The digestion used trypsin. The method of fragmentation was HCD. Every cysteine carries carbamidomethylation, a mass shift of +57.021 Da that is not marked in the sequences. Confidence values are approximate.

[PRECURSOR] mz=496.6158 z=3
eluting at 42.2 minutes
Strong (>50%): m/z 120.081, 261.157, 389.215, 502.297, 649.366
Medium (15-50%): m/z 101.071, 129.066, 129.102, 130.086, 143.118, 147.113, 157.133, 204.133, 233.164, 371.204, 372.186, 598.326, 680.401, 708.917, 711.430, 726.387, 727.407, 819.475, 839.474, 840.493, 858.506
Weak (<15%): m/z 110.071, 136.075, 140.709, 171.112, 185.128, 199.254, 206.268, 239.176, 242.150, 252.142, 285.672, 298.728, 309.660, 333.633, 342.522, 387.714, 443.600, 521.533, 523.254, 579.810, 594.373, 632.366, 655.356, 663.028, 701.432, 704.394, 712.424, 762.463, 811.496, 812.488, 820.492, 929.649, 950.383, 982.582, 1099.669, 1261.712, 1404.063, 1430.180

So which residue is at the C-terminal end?
K, lysine.

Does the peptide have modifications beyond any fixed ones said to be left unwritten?
No modifications to list.

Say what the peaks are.
147.113 -> y1, 204.133 -> y2, 261.157 -> y3, 389.215 -> y4, 502.297 -> y5, 649.366 -> y6, 762.463 -> y7, 819.475 -> y8, 680.401 -> y13++, 129.066 -> b2, 726.387 -> b8, 839.474 -> b9, 129.102 -> y1-H2O, 130.086 -> y1-NH3, 371.204 -> y4-H2O, 372.186 -> y4-NH3, 101.071 -> a2, 143.118 -> internal GL-CO, 171.112 -> internal GL, 242.150 -> internal LQ, 120.081 -> immonium F

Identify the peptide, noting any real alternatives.
  AGPSRTVGLFLQGGK	high, 99%

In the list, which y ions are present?
y1, y2, y3, y4, y5, y6, y7, y8 and y13.

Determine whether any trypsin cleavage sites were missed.
1 found, after R5.

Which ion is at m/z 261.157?
m/z 261.157 is identified as y3, representing the last 3 residues (GGK), charge 1+.